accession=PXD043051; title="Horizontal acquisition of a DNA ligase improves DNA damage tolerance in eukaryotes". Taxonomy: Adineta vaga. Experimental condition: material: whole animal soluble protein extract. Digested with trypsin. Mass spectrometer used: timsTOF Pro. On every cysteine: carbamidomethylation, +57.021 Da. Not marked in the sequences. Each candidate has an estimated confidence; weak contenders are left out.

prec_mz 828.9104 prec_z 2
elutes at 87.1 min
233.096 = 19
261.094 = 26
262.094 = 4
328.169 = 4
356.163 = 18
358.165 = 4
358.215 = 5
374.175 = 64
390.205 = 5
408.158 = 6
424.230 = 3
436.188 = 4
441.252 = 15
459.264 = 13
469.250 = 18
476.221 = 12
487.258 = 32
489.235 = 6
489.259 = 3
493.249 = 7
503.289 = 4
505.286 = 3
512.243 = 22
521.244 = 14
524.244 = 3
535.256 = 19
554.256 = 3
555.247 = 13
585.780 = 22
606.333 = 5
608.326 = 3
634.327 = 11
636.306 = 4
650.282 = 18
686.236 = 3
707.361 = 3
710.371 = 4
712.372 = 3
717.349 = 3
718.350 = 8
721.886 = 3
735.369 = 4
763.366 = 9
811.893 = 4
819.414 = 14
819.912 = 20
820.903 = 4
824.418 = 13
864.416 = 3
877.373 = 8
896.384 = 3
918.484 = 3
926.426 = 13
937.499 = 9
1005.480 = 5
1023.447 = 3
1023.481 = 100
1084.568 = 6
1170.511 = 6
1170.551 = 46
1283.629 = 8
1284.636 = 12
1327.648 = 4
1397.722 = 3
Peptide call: no peptide assigned
Neutral mass: 1655.806 Da